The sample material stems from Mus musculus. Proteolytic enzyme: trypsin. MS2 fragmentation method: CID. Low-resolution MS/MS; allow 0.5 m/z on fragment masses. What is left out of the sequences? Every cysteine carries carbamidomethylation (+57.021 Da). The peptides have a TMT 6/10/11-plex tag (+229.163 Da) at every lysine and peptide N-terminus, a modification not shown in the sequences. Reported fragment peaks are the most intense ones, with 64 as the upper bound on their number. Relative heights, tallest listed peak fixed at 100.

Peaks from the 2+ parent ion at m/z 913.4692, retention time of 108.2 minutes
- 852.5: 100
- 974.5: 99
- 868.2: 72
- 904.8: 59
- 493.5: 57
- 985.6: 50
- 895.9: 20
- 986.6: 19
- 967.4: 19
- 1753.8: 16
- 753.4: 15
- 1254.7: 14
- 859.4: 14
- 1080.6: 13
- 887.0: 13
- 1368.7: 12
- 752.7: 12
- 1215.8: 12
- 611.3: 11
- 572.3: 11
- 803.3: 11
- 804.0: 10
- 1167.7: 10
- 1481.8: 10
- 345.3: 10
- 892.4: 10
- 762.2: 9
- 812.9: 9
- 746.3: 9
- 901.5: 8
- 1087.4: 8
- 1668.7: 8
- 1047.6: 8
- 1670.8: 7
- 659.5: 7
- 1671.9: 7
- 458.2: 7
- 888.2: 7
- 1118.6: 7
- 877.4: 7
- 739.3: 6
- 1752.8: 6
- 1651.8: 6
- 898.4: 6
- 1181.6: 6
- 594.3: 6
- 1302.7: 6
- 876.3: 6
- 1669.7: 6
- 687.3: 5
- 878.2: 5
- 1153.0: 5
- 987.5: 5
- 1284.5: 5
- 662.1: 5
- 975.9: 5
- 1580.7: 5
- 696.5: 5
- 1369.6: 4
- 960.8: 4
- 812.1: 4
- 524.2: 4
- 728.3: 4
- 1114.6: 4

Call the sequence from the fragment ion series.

Precursor: m/z 913.4692; charge: 2+; neutral mass: 1824.924 Da.

y series read C-terminus first; origin at water plus a proton (19.018):
y ion 524.2: +505.2 = a gap of unknown composition
y ion 611.3: +87.1 = S
y ion 739.3: +128.0 = Q
y ion 852.5: +113.2 = L/I
y ion 967.4: +114.9 = D
y ion 1080.6: +113.2 = L/I
y ion 1167.7: +87.1 = S
y ion 1254.7: +87.0 = S
y ion 1368.7: +114.0 = N
y ion 1481.8: +113.1 = L/I
Last y ion to MH+: 344.1 = D with the terminal +229.16

b fragments, read from the N-terminus, starting with one proton (1.007):
b1 345.3: +344.3 = D with the terminal +229.16
b2 458.2: +112.9 = L/I
b3 572.3: +114.1 = N
b4 659.5: +87.2 = S
b5 746.3: +86.8 = S
b6 859.4: +113.1 = L/I
b7 974.5: +115.1 = D
b8 1087.4: +112.9 = L/I
b9 1215.8: +128.4 = Q
b10 1302.7: +86.9 = S
b12 1580.7: +278.0 = a mass that would fit D + Y, or F + M, or M + M(+15.99)
b13 1651.8: +71.1 = A
Remainder from the last b ion to MH+ minus water: 156.1 = R

These steps get as far as DLNSSLDLQS(278.0 Da)AR, leaving the gaps open. Mass does not tell L from I, so L stands for either.

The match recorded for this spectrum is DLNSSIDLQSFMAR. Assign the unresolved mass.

- FM: calculated 278.109, observed 278.0
Total: 1824.924 Da calculated, 1824.924 Da from the precursor.

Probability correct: 0.99
Annotation: b1 at 345.3, b2 at 458.2, y4 at 524.2, b3 at 572.3, y5-NH3 at 594.3, y5 at 611.3, b4 at 659.5, b5-H2O at 728.3, y6 at 739.3, b5 at 746.3, y7 at 852.5, b6 at 859.4, precursor-H2O 2+ at 904.8, y8 at 967.4, b7 at 974.5, y9 at 1080.6, b8 at 1087.4, y10 at 1167.7, b9 at 1215.8, y11 at 1254.7, b10 at 1302.7, y12 at 1368.7, y12 isotope at 1369.6, y13 at 1481.8, b12 at 1580.7, b13 at 1651.8